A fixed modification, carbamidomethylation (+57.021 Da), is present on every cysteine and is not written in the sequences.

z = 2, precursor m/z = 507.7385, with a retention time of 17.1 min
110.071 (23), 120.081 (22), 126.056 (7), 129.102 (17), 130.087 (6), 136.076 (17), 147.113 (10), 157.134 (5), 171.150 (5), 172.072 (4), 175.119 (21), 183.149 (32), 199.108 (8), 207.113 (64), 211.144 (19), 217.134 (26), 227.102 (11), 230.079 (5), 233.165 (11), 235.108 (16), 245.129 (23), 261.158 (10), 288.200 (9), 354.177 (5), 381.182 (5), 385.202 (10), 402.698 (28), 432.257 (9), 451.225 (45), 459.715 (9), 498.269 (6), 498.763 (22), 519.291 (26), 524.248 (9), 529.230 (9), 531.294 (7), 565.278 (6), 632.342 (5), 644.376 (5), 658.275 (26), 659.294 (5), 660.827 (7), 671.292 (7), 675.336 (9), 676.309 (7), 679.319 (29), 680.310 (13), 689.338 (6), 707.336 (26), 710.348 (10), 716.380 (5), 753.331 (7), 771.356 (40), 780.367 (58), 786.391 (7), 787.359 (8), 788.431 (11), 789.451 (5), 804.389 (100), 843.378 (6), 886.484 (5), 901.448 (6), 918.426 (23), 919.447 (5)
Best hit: SFTCSGSLR [99%]
PTMs: only the fixed ones
Calculated monoisotopic mass: 1013.4600 Da
Intensity explained: 25%
Bond coverage: 6 of 8
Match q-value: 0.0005
Protein match: MKIAA3006 protein (Zfp871, Q80T67)
Protein positions: 371-379
Neutral mass: 1013.462 Da
Residues whose order the peaks leave open: S1-F2, G6-S7
Peak labels: 120.081 [Imm-F]; 175.119 [y1]; 207.113 [a2]; 235.108 [b2]; 288.200 [y2]; 432.257 [y4]; 519.291 [y5]; 679.319 [y6]; 780.367 [y7]

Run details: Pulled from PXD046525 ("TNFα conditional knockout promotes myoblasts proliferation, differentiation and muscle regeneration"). The analysed material came from Mus musculus. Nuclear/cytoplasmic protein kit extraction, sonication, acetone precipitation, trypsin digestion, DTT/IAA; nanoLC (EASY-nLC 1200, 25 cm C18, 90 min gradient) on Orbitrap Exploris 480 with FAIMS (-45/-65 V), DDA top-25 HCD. Recorded for this sample: material: primary myoblasts; genotype: floxed control (Tnf flox); time: 2 days differentiation; extract: nuclear protein fraction. Digestion enzyme: trypsin. Acquired on Orbitrap Exploris 480 with HCD.